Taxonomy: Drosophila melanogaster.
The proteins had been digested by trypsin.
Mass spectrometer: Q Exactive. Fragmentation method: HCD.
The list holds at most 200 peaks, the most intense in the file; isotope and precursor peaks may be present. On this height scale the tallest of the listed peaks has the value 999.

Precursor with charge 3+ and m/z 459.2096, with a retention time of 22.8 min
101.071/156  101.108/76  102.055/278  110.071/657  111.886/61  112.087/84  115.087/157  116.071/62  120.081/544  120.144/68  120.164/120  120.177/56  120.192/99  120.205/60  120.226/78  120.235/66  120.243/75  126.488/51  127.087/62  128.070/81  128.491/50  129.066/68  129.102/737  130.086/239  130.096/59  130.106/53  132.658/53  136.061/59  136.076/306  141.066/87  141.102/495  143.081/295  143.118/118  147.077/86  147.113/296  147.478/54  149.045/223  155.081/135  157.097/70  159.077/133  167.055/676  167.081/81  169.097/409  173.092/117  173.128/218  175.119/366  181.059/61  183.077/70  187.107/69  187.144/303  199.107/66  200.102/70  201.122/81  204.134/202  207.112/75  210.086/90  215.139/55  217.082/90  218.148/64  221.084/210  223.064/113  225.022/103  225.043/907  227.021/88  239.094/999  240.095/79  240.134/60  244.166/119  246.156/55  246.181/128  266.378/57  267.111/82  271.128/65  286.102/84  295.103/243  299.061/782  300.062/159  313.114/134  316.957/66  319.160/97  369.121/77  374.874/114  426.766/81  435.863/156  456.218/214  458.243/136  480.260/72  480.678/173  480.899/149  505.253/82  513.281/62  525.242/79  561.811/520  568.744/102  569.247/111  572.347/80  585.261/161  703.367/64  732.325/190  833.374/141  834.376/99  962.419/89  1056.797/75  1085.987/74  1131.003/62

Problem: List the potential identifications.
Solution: APASSETFEHDGK - 99%

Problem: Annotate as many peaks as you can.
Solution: 101.108 (imm. K) | 102.055 (imm. E) | 110.071 (imm. H) | 120.081 (imm. F) | 129.102 (y1-H2O) | 130.086 (y1-NH3) | 130.106 (y1-H2O isotope) | 141.102 (a2) | 147.113 (y1) | 169.097 (b2) | 187.107 (y2-NH3) | 204.134 (y2) | 240.134 (b3) | 319.160 (y3) | 456.218 (y4) | 568.744 (y10++) | 569.247 (y10++ isotope) | 585.261 (y5) | 732.325 (y6) | 833.374 (y7) | 834.376 (y7 isotope) | 962.419 (y8)

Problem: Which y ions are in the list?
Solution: y1, y2, y3, y4, y5, y6, y7, y8 and y10.